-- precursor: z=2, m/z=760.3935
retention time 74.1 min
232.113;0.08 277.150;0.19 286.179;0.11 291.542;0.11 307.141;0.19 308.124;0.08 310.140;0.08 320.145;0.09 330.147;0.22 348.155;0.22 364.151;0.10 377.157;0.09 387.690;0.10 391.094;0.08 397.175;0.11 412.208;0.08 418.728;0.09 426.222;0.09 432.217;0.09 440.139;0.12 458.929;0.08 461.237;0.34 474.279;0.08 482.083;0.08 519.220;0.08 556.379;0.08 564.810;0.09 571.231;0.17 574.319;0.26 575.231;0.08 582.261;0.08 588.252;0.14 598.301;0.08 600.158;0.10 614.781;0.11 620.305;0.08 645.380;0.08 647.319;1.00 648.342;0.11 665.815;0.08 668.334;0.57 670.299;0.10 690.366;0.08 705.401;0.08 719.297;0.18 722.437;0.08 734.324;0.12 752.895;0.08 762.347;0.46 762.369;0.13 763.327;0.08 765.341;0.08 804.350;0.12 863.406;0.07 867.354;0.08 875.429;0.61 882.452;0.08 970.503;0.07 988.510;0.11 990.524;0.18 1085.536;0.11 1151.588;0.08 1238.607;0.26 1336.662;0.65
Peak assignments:
ion	m/z
y2	307.141
y6	647.319
y7	762.347
y8	875.429
y9	988.510
y10	1151.588
y11	1238.607
y12²⁺	668.334
y9-H2O	970.503
PSY-H2O internal	330.147
PSY internal	348.155
IPSY internal	461.237
PSYLI internal	574.319
Candidate peptides:
  AIPSYLIDPSGVC(+57.02)K (99%)
Modifications: carbamidomethylation on C13; Molecular formula: C68H110N16O21S; Precursor mass error: -1.8 ppm; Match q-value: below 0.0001; Source protein: ER degradation-enhancing alpha-mannosidase-like protein 1 (mnl1, O94726); Taxon: Schizosaccharomyces pombe

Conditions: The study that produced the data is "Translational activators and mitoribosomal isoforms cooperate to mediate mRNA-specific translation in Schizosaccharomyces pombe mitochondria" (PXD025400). The biological source of the sample is Schizosaccharomyces pombe 927. Proteins were proteolysed with trypsin. Data were collected on timsTOF Pro.